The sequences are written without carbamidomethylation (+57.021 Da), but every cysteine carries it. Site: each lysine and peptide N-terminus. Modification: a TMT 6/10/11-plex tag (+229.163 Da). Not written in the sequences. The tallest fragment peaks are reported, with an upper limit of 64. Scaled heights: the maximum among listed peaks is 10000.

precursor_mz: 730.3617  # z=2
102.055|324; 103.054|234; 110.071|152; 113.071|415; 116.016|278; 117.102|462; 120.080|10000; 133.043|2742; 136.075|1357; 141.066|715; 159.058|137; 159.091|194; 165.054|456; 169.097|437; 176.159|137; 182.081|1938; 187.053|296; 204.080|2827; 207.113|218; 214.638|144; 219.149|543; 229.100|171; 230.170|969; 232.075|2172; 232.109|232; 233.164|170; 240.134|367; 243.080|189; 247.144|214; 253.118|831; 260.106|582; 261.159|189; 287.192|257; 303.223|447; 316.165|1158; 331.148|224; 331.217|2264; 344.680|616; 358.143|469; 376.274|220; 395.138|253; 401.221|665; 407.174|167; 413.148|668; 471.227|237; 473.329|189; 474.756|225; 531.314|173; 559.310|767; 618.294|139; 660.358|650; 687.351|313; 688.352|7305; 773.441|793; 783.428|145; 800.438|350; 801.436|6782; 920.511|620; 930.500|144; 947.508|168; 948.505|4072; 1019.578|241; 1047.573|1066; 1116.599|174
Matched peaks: 102.055 [immonium E] | 120.080 [immonium F] | 133.043 [immonium C(cam)] | 136.075 [immonium Y] | 182.081 [y1] | 204.080 [internal-CA-CO] | 219.149 [internal-FV-CO] | 229.100 [internal-PM] | 230.170 [cleaved tag] | 232.075 [internal-CA] | 232.109 [internal-VC-CO] | 233.164 [internal-IF-CO] | 247.144 [internal-FV] | 253.118 [y2] | 260.106 [internal-VC] | 261.159 [internal-IF] | 303.223 [a1] | 331.217 [b1] | 358.143 [internal-PME] | 395.138 [y3-H2O] | 407.174 [internal-FVC] | 413.148 [y3] | 471.227 [internal-PMEI] | 531.314 [a3] | 559.310 [b3] | 618.294 [internal-PMEIF] | 660.358 [a4] | 688.352 [b4] | 773.441 [a5] | 783.428 [b5-H2O] | 801.436 [b5] | 920.511 [a6] | 930.500 [b6-H2O] | 948.505 [b6] | 1019.578 [a7] | 1047.573 [b7]
Proposed peptide: TPMEIFVCAY, 99%
Modified residues: only the fixed ones
Theoretical neutral mass: 1458.7090 Da
Precursor mass error: -0.1 ppm
Intensity explained: 85%
Cleavages seen: 8 of 9
Cleavage: one end was not made by the enzyme

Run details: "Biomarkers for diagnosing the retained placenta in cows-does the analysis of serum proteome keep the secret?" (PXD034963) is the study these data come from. Organism of origin: Bos taurus. Experimental condition: material: serum; time: 12-24 h after calving; mixed groups: retained placenta and physiologic puerperium samples plus pooled internal standard. The peptides come from proteins digested with trypsin. Instrument = Q Exactive.